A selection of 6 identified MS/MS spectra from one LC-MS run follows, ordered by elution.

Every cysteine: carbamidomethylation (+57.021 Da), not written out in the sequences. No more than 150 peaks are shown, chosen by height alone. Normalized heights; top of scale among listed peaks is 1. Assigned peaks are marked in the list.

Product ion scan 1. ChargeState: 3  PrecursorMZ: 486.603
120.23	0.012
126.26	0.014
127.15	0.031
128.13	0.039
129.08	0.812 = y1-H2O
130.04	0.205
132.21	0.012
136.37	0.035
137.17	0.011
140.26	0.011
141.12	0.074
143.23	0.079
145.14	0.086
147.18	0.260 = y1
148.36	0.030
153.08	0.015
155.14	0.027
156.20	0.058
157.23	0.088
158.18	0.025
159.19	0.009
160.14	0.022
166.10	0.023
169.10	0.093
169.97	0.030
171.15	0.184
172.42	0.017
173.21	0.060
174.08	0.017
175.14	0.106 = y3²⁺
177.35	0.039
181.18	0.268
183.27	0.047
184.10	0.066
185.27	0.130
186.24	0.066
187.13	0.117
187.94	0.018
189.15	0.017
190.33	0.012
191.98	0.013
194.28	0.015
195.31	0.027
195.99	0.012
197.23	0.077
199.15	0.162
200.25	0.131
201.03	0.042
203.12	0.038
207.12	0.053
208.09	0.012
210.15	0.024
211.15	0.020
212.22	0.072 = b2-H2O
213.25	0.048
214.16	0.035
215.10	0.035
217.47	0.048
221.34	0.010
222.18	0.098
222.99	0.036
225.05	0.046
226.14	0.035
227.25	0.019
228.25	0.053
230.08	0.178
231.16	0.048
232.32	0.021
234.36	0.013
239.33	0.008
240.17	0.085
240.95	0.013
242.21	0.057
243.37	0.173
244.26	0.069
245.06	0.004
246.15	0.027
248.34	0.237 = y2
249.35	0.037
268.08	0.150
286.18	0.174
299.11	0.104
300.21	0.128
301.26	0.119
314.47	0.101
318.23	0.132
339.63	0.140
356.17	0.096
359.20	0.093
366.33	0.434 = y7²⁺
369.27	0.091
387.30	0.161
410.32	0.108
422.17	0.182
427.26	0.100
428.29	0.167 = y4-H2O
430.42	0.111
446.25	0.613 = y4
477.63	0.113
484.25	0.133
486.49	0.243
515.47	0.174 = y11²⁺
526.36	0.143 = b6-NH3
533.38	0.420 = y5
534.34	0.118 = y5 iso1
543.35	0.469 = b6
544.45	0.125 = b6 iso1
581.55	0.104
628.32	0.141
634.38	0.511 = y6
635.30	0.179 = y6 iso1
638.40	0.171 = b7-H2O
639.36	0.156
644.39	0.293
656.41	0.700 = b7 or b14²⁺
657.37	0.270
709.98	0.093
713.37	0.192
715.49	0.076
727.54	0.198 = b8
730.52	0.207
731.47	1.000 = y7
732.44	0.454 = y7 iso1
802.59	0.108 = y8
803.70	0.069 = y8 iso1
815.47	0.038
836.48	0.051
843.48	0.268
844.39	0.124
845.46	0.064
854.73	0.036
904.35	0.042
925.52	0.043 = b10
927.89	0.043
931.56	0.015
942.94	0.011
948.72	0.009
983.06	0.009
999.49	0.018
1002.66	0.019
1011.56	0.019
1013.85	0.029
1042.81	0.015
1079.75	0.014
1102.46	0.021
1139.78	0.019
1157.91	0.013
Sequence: KTAQGGIAPTSPTTK, near certain
Molecular formula: C62H108N18O22
Backbone bonds with an ion: 10 of 14
Measured neutral mass: 1456.787 Da

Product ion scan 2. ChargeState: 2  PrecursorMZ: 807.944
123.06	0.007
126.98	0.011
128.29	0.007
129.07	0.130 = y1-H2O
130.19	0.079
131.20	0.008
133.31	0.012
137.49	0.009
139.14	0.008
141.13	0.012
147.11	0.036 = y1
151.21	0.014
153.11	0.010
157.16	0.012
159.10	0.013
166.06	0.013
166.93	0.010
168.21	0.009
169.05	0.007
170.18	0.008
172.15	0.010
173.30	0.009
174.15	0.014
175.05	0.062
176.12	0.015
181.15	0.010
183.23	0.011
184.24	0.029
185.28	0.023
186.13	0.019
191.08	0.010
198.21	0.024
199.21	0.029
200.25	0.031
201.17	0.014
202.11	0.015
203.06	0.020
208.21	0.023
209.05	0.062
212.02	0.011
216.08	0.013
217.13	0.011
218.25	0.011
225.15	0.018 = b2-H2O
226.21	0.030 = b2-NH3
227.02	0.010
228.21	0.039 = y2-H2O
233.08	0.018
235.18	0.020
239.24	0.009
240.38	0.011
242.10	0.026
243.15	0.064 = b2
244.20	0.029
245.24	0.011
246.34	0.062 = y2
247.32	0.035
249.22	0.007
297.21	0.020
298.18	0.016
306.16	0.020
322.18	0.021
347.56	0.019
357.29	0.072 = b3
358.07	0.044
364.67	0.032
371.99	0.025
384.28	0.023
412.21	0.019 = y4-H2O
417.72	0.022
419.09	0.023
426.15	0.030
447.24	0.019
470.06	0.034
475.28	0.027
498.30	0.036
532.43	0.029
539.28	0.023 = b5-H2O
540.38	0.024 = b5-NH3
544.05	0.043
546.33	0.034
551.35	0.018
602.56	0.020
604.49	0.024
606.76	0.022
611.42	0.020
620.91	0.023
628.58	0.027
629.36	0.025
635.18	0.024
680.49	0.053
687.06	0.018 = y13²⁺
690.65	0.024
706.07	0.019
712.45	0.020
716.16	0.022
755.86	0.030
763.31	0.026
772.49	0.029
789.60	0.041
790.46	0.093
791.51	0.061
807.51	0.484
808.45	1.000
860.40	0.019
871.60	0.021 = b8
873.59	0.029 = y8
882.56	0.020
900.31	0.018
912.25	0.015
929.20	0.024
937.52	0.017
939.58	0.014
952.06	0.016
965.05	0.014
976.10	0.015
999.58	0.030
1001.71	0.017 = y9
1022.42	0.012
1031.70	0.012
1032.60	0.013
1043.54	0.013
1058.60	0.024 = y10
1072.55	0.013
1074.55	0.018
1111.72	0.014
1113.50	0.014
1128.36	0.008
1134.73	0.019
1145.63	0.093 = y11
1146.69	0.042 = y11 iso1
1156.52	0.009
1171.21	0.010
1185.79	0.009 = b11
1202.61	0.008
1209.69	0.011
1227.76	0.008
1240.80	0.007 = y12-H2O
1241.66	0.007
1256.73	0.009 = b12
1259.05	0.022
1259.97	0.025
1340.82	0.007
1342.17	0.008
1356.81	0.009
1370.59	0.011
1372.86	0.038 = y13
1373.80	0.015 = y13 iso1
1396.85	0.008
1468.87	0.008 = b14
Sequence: NKNISGKEAENALVK, near certain
Molecular formula: C68H119N21O24
Backbone bonds with an ion: 11 of 14
Measured neutral mass: 1613.873 Da

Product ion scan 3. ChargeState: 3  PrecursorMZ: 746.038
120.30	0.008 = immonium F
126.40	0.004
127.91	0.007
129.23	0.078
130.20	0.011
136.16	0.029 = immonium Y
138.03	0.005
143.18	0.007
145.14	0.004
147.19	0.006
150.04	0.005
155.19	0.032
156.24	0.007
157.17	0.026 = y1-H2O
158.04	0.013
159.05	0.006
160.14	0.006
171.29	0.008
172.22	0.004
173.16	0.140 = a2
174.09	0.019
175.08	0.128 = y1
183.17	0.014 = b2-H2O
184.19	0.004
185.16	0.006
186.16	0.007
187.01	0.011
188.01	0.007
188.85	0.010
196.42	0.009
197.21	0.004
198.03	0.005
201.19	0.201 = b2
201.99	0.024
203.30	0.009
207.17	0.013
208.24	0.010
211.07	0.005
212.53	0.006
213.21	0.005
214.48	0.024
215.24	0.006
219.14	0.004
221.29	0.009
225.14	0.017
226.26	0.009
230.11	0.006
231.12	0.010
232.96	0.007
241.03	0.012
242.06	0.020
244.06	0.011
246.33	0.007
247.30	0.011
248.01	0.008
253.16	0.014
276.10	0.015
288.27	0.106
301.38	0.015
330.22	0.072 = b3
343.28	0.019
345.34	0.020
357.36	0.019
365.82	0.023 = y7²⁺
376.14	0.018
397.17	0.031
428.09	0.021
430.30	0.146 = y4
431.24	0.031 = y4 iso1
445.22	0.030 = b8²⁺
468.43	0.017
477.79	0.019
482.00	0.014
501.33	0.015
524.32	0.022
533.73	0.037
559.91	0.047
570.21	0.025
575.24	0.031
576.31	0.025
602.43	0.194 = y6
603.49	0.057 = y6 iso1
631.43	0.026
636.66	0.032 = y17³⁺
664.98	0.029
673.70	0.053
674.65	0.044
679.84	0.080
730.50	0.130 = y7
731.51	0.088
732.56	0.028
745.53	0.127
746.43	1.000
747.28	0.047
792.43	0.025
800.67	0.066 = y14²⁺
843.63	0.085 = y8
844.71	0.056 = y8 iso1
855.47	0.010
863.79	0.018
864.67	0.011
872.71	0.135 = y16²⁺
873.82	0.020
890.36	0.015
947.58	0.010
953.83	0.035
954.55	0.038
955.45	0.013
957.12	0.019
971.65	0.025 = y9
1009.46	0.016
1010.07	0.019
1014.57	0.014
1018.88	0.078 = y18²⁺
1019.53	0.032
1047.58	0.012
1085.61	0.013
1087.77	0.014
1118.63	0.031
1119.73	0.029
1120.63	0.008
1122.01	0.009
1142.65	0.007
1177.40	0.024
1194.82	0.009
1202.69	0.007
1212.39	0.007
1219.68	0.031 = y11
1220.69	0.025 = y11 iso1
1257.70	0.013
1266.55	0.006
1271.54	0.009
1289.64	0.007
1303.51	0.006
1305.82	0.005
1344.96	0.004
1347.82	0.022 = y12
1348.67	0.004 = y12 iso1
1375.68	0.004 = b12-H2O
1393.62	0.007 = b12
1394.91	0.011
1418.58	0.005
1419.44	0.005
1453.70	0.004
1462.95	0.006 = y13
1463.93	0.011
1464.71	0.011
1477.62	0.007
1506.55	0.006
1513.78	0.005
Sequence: AEEYGSHDKTFQIKGDGVVR, near certain
Molecular formula: C97H150N28O33
Backbone bonds with an ion: 13 of 19
Measured neutral mass: 2235.092 Da

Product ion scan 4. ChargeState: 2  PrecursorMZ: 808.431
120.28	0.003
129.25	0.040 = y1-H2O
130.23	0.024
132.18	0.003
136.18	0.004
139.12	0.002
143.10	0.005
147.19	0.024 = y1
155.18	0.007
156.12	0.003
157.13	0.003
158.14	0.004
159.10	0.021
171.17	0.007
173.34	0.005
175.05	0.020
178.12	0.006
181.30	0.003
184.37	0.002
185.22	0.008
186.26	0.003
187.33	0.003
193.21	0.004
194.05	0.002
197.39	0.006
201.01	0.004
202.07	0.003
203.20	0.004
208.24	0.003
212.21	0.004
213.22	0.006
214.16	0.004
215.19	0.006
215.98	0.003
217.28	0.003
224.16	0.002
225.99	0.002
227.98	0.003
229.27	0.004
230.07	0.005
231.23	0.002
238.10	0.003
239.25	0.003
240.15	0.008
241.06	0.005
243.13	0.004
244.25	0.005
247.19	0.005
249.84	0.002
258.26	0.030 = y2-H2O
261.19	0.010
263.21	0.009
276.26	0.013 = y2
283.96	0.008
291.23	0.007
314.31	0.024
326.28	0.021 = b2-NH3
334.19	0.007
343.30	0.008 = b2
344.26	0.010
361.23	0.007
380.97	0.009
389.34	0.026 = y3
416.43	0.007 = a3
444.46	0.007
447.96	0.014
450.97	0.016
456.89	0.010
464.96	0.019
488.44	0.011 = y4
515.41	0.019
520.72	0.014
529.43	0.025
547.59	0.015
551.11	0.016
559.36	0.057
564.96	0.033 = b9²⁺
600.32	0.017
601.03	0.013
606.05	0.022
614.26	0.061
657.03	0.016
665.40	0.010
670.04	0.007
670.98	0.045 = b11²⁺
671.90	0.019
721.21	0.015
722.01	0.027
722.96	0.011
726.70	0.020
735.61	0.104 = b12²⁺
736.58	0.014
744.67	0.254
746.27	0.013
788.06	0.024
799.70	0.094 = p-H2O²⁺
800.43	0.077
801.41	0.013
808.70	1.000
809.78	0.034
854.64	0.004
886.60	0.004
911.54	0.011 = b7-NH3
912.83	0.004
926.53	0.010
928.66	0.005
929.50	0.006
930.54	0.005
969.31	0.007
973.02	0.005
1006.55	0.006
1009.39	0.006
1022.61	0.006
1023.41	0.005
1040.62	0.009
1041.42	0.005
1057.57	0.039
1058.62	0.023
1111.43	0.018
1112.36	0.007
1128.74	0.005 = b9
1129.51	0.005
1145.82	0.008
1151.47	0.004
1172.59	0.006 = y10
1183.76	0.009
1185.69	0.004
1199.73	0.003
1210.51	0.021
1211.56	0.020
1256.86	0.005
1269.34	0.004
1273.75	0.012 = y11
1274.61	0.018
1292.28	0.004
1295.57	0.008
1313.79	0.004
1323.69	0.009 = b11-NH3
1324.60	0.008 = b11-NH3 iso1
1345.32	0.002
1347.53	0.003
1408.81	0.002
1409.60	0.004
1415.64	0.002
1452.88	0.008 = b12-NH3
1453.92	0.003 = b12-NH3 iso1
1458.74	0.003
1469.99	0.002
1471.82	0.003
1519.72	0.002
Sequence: WRTDRVNEAVLEK, near certain
Molecular formula: C70H114N22O22
Backbone bonds with an ion: 6 of 12
Measured neutral mass: 1614.847 Da

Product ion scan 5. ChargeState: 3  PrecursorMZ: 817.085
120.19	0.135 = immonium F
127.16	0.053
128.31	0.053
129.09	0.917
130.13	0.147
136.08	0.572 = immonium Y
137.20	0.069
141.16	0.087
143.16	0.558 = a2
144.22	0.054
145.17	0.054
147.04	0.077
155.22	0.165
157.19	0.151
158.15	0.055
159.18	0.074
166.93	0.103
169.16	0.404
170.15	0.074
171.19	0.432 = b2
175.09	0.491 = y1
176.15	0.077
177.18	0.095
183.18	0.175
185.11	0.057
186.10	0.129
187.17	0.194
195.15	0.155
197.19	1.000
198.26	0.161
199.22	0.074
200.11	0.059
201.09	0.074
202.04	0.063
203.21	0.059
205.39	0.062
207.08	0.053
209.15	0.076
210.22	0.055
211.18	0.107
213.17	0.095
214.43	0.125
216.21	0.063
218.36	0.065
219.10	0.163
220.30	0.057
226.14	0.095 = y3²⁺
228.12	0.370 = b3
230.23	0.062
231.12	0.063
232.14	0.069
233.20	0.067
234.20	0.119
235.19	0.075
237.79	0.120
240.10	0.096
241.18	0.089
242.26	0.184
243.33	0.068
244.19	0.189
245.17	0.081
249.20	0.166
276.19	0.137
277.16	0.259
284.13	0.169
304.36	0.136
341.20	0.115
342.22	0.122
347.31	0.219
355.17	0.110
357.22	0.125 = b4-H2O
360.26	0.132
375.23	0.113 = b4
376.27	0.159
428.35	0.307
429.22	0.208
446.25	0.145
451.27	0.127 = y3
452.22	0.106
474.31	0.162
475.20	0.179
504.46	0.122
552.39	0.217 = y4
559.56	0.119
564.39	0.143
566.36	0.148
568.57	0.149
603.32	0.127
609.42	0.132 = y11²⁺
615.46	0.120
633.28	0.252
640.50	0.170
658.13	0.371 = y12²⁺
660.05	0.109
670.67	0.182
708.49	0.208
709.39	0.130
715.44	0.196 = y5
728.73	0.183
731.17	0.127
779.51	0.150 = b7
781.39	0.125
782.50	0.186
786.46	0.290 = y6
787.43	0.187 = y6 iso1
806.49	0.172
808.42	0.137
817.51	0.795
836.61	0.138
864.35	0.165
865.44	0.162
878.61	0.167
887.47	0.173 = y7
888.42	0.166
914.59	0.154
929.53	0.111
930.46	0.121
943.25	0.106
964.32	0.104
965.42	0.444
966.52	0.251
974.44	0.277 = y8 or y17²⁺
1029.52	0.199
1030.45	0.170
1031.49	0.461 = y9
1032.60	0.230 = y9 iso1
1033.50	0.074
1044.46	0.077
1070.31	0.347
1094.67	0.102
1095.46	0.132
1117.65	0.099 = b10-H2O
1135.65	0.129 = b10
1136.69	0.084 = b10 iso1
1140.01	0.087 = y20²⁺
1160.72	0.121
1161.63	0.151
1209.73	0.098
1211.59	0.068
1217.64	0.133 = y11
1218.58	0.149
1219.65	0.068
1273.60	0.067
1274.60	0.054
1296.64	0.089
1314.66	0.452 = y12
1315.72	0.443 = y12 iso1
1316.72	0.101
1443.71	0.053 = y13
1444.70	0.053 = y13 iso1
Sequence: AVGFKFEVKEPGEGSTAYTYIR, near certain
Molecular formula: C113H169N27O34
Backbone bonds with an ion: 14 of 21
Measured neutral mass: 2448.233 Da

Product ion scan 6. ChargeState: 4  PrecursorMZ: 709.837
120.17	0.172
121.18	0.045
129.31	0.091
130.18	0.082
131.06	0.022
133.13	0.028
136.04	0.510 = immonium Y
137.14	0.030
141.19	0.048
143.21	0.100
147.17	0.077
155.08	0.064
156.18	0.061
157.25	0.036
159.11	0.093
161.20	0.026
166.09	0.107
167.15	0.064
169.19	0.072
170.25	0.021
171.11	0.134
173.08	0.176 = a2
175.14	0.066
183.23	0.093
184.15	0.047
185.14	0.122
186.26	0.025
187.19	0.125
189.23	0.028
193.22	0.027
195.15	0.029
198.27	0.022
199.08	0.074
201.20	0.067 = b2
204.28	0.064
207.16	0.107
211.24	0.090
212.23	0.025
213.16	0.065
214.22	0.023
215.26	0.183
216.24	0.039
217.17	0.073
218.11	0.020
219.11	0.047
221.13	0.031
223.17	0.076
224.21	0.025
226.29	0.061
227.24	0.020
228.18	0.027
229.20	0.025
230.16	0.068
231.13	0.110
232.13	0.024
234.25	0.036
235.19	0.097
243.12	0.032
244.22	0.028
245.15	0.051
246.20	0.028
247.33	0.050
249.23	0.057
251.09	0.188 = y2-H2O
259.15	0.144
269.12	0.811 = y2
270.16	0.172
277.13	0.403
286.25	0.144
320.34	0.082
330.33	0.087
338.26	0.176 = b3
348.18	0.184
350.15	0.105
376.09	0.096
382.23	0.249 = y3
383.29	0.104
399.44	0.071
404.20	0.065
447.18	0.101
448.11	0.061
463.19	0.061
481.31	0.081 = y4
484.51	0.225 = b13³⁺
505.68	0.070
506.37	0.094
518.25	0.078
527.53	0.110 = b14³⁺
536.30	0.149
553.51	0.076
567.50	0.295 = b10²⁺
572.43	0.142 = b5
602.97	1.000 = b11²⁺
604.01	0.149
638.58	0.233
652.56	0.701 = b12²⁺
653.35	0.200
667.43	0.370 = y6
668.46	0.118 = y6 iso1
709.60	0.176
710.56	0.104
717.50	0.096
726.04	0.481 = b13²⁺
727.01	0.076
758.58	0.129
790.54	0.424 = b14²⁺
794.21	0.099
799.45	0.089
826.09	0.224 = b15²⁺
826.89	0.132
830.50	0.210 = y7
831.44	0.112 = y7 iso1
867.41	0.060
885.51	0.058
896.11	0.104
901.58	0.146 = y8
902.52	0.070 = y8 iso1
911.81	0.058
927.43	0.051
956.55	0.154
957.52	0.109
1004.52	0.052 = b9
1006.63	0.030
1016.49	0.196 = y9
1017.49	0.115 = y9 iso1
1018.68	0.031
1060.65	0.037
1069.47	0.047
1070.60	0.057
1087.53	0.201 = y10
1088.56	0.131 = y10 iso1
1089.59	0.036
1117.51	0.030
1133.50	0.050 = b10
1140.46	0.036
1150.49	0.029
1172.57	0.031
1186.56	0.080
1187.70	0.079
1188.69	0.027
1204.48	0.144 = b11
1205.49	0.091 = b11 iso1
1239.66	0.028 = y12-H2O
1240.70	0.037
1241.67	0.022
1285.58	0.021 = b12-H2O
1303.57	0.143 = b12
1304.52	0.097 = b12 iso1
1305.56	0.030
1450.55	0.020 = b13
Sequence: SIHPHPTM[Oxidation]SEAVM[Oxidation]EAVADAYGEVIHL, near certain
Molecular formula: C123H190N32O41S2
Backbone bonds with an ion: 18 of 25
Measured neutral mass: 2835.319 Da

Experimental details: Taxonomy: Flavobacterium sp. 316. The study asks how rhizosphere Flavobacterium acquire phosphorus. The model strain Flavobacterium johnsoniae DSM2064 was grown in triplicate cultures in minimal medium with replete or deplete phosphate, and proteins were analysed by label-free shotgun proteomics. Experimental condition: strain: DSM2064 (UW101); treatment: phosphate replete; dose: 1.4 mM KH2PO4; medium: Minimal A medium with glucose. Proteins were digested with trypsin. The experiment used Orbitrap Fusion ETD as its mass spectrometer. Low-resolution MS/MS; allow 0.5 m/z on fragment masses.